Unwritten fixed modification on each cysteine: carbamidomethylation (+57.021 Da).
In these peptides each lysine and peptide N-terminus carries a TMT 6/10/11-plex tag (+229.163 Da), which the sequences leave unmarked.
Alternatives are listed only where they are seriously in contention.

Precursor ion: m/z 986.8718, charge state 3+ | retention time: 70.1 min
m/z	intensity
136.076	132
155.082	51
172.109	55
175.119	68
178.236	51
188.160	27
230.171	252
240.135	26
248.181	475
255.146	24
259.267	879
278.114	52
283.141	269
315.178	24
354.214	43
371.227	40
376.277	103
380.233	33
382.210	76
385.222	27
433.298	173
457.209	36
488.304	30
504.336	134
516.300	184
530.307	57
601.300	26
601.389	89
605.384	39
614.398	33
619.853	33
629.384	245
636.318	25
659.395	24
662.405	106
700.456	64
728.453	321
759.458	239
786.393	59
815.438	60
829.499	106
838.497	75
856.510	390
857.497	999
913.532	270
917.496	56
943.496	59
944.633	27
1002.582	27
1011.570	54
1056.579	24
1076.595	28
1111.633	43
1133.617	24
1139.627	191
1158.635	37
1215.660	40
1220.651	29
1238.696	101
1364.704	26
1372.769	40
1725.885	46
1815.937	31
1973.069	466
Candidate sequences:
1) TGQIVEPGQVIGSVGSSGYGPPGTAGK (secure)
Mods: only the fixed ones | Elemental formula: C124[13C]8H214N32[15N]2O42 | Precursor mass error: +2.4 ppm | Cleavages seen: 19 of 26 | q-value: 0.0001 | Protein's organism: Bacillus subtilis | Order not fixed by the main ion series: T1-Q3, P7-G8, I11-V14, G15-S16
Fragment annotation: b6 = 857.50 | y7 = 856.51 | b5 = 728.45 | y8 = 913.53 | internal-PGQ = 283.14 | whole tag = 230.17 | b4 = 629.38 | y6 = 759.46 | b9 = 1139.63 | b3 = 516.30 | y2 = 433.30 | y3 = 504.34 | Imm-Y = 136.08 | a6 = 829.50 | y5 = 662.41 | y1 = 376.28 | b10 = 1238.70 | a4 = 601.39 | internal-PGQV = 382.21 | y7-H2O = 838.50 | a5 = 700.46 | b8 = 1011.57 | internal-GYG = 278.11 | internal-PG = 155.08 | a9 = 1111.63 | y6-H2O++ = 371.23 | y4 = 605.38 | y6++ = 380.23 | a3 = 488.30 | y11 = 1220.65 | y9 = 1076.60 | y13 = 1364.70 | y10 = 1133.62

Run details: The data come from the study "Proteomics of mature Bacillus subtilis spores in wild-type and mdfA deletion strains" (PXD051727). The sample was sourced from Bacillus subtilis PY79. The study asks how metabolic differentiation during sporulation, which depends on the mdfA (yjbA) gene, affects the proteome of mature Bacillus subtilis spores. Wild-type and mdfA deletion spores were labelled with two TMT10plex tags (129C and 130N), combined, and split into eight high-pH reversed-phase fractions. Conditions of this sample: strain: PY79; material: mature spores; extract: high pH reversed-phase peptide fraction; fraction: 5. Protease for the digest: trypsin. Spectrometer: Orbitrap Fusion.